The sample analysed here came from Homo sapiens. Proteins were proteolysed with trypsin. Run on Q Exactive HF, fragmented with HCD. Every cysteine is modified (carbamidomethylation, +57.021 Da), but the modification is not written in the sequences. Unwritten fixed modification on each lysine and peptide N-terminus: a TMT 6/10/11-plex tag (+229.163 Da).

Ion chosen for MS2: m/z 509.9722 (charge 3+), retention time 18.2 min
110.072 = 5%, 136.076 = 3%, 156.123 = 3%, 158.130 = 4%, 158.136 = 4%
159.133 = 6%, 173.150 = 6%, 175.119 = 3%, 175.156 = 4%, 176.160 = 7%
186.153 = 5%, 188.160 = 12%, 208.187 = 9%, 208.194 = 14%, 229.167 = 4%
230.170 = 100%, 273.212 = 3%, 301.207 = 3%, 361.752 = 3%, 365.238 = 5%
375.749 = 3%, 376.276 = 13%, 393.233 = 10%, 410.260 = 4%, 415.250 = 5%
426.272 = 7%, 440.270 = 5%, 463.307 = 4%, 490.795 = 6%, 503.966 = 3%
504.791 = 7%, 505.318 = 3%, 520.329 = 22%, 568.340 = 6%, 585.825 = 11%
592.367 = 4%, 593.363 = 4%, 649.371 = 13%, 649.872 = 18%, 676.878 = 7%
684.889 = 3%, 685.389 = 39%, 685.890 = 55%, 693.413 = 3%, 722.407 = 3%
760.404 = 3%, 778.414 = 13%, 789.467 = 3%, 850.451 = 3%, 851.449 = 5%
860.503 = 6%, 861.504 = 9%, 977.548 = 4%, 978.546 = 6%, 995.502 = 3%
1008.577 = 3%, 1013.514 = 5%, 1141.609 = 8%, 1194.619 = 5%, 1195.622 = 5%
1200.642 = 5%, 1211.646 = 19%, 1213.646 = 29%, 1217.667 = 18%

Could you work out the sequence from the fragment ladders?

The neutral mass of the precursor (m/z 509.9722, 3+) is 1526.895 Da.

y series | from C-terminus | start H2O + H+ (19.018):
y1 376.276: +357.258 = K(+229.16)
y2 463.307: +87.031 = S
y3 520.329: +57.022 = G
y4 649.371: +129.042 = E
y5 778.414: +129.043 = E
Subtracting the last y ion from MH+: 749.49 = a gap that may be K(+229.16) + Y, after taking off the terminal +229.16 (this step gives no order)

Here is the b series, read from the N-terminus and starting from a proton (1.007):
b1 393.233: +392.226 = Y with the terminal +229.16
b? 1008.577: +615.344 = a stretch of undetermined residues
Remaining mass between the last b ion and MH+ - H2O: 501.31 = a stretch of undetermined residues

From b 393.233, y 778.414 and the neutral mass: 357.26 = K(+229.16)

Assigned peptide YKEEGSK, theoretical mass 1526.891 Da.

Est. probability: 99%
Fragment assignments:
  376.276 y1
  463.307 y2
  520.329 y3
  649.371 y4
  778.414 y5
  568.340 y6²⁺
  393.233 b1
  375.749 b2²⁺
  440.270 b3²⁺
  1008.577 b4
  504.791 b4²⁺
  760.404 y5-H2O
  365.238 a1
  503.966 parent-H2O³⁺
  136.076 imm. Y
  230.170 cleaved tag